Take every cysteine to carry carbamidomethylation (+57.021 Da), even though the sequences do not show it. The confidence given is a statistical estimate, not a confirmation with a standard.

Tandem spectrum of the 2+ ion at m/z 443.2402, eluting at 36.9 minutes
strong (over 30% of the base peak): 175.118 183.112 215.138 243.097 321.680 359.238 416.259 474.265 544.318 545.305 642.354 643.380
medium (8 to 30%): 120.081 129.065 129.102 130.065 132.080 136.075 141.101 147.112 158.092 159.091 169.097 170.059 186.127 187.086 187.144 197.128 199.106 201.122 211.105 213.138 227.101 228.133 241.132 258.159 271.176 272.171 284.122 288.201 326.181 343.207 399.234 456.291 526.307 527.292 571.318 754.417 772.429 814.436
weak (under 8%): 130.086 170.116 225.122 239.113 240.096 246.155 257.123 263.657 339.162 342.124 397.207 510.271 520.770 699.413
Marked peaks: [(175.12, "y1 +R"), (288.20, "y2 +L"), (416.26, "y3 +Q"), (544.32, "y4 +Q"), (643.38, "y5 +V"), (772.43, "y6 +E"), (243.10, "b2 +(+42.01)-AE"), (158.09, "y1-NH3"), (271.18, "y2-NH3"), (399.23, "y3-NH3"), (526.31, "y4-H2O"), (527.29, "y4-NH3"), (754.42, "y6-H2O")]
Candidate: (+42.01)-AEVQQLR
Confidence: secure
Formula: C37H64N12O13
Calculated mass: 884.4716 Da
Precursor error: -6.5 ppm
Backbone bonds with an ion: 6 of 6
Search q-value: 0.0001
Taxon: Mus musculus
Observed mass: 884.466 Da

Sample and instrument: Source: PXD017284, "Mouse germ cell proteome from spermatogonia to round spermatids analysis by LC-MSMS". The analysed material came from Mus musculus. enzyme=trypsin. Instrument: Q Exactive HF (fragmentation by HCD).